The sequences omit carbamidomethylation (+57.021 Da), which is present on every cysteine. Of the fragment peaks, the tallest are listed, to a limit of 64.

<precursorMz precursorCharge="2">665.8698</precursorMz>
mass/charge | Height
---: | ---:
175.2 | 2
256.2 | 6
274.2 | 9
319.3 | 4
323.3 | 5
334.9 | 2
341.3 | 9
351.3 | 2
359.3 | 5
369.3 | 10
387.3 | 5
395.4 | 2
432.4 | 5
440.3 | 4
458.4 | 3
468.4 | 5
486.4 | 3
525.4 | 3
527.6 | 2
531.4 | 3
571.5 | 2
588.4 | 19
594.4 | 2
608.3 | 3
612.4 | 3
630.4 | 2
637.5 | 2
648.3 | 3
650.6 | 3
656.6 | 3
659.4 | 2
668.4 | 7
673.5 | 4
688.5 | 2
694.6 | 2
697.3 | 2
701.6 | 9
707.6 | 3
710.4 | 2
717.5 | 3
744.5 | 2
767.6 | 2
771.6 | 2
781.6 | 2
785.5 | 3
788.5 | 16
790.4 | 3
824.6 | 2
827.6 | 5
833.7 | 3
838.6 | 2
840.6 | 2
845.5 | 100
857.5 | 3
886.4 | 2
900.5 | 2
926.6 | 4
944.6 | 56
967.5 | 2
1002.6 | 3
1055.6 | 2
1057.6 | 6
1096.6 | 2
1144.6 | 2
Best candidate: EGSIVGSIGVIGSR [confident]
Chemical formula: C56H99N17O20 | Calculated mass: 1329.7252 Da | Bonds covered: 10 of 13 | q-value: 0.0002
Fragment assignments:
- y1, 175.2
- b3-H2O, 256.2
- b3, 274.2
- y3, 319.3
- y7 2+, 351.3
- a4, 359.3
- b4-H2O, 369.3
- b4, 387.3
- y4, 432.4
- a5, 458.4
- b5-H2O, 468.4
- b5, 486.4
- b6-H2O, 525.4
- y5, 531.4
- y6-NH3, 571.5
- y6, 588.4
- b7-H2O, 612.4
- b7, 630.4
- y7, 701.6
- y8-NH3, 771.6
- y8, 788.5
- y9-H2O, 827.6
- y9, 845.5
- y10-H2O, 926.6
- y10, 944.6
- y11, 1057.6

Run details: The sample: run type: fraction series; organism: Candidatus Nanohaloarchaeum antarcticus with Halorubrum lacusprofundi (enrichment co-culture); material: cells (whole cell protein extract); extract: SDS-PAGE gel slice, in-gel trypsin digest; fraction: gel slice below 52 kDa. Protease used: trypsin. Acquisition instrument: Orbitrap Fusion Lumos. Expect fragment mass errors of up to 0.5 m/z.